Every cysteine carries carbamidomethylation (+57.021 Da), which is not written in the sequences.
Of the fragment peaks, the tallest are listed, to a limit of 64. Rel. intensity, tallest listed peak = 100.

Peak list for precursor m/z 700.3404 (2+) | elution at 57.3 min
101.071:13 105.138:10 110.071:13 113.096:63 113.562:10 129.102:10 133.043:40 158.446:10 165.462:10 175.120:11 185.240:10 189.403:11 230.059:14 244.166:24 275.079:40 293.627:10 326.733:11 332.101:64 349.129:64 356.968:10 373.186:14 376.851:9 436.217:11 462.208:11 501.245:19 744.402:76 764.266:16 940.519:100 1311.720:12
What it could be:
1. CNGQPVPFQQPK - probable
PTMs: only the fixed ones; Formula: C61H94N18O18S; Calculated mass: 1398.6714 Da; Share of listed intensity explained: 56%; Backbone bonds with an ion: 5 of 11; Protein match: Lymphocyte-specific helicase (Hells, Q60848); Residues: 188-199; Taxon: Mus musculus; Residues the ladder does not order: C1-N2, P5-V6, P7-Q10, P11-K12
Peak assignments: y8 940.52, y6 744.40, b3 332.10, b2 275.08, a1 133.04, y2 244.17, int PFQQ 501.25, int PFQ 373.19, immonium Q 101.07, y1-H2O 129.10

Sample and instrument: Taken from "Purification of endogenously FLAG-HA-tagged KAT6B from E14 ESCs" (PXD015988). The sample material stems from Mus musculus. Sample details: strain: E14 embryonic stem cells; material: nuclear extract; genotype: endogenous N-terminal FLAG-HA-tagged Kat6b; treatment: FLAG affinity purification, bait KAT6B; extract: anti-FLAG pull-down eluate, in-gel trypsin digest. The peptides result from digestion with trypsin. Spectra were acquired by HCD fragmentation; the instrument was Orbitrap Fusion Lumos.